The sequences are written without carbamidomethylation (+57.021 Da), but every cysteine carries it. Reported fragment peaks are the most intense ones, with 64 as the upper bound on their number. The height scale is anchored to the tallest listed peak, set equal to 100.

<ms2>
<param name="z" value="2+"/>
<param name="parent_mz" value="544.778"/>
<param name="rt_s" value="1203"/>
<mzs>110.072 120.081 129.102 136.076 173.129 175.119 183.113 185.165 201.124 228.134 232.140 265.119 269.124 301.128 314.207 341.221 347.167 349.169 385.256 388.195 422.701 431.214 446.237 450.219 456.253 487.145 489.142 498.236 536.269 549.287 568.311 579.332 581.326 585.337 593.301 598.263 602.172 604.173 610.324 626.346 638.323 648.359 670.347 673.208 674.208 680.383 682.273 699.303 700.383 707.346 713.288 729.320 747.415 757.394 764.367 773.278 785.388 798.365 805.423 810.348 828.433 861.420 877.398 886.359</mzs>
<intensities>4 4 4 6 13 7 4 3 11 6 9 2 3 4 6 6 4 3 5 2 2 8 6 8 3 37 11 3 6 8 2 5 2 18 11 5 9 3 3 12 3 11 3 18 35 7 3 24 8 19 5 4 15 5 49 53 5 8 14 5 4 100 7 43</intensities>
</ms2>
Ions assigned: 175.119 y1 +R | 232.140 y2 +G | 347.167 y3 +D | 446.237 y4 +V | 593.301 y5 +F | 707.346 y6 +N | 764.367 y7 +G | 861.420 y8 +P | 431.214 y8(2+) | 228.134 b2 +IN | 422.701 y8-NH3(2+) | 536.269 parent-NH3(2+) | 269.124 internal NPG | 120.081 immonium F
Potential peptides:
1. INPGNFVDGR, 99%
Mods: none; Calculated monoisotopic mass: 1087.5411 Da; Bond coverage: 8 of 9; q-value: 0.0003; Protein match: 4-hydroxy-3-methylbut-2-en-1-yl diphosphate synthase (ferredoxin), chloroplastic (PPAR00522_LOCUS323, A0A7S0ULX5); Location: 138-147; Order not shown by the fragments: I1-N2

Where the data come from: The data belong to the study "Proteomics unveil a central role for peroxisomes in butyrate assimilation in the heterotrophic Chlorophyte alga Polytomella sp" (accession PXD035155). The sample material stems from Polytomella sp. SAG 198.80. Total cell proteins stacked in 12% SDS-PAGE, in-gel trypsin digestion; nanoLC-MS/MS on Ultimate 3000 RSLCnano with C18 column (80 min gradient) and Q Exactive HF; label-free MS1 quantification. The sample: strain: SAG 198.80; material: cells; medium: HBP medium with butyrate (1 gC/L); time: exponential growth phase. Proteins were digested with trypsin. Instrument of acquisition: Q Exactive HF.